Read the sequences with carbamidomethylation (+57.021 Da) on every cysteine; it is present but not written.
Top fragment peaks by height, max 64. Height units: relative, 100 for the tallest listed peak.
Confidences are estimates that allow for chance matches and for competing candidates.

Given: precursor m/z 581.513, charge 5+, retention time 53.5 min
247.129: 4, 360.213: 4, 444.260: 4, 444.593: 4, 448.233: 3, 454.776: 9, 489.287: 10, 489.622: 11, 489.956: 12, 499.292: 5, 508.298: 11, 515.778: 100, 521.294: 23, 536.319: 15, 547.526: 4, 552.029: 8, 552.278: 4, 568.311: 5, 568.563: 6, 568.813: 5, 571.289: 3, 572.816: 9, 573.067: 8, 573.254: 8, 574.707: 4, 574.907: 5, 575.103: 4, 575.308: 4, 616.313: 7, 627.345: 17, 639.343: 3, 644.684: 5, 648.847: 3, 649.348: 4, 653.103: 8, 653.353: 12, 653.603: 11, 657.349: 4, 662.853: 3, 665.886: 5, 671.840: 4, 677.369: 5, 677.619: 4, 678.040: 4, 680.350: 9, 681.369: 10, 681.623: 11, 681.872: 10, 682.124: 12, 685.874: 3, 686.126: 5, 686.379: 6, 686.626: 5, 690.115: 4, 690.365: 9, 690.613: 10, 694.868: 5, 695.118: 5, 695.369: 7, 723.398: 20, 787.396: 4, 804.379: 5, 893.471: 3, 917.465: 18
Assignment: KQVMEEKVTATNVDIARVAPKYHLY
Assignment confidence: 0.90
Could also be: none found
Calculated mass: 2902.5375 Da | Share of listed intensity explained: 11% | Bond coverage: 5 of 24 | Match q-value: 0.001 | Protein match: Proteasome subunit alpha type (CHLRE_17g724350v5, A8J6K9) | Position in protein: 205-229 | Taxon: Chlamydomonas reinhardtii | Observed mass: 2902.529 Da | Residues the ladder does not order: K1-E5, E6-V8, T9-N12, I15-Y25
Explained peaks: {"y11^3": 444.260, "y11^3 iso1": 444.593, "b5": 616.313, "y17^3": 644.684, "y11^2": 665.886, "b12-NH3^2": 671.840, "b12^2": 680.350, "y12^2": 723.398, "b14^2": 787.396}

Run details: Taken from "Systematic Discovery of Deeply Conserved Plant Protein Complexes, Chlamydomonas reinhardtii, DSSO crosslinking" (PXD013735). The origin of the sample is Chlamydomonas reinhardtii. Experimental condition: run type: fraction series; strain: UTEX 90; material: whole-cell native extract; treatment: DSSO crosslinking (0.5 mM, 1 hour); extract: size exclusion chromatography fraction of native extract; fraction: SEC fraction 15. Proteins were subjected to digestion with chymotrypsin. Fragment spectra were generated by CID and measured on Orbitrap Fusion Lumos.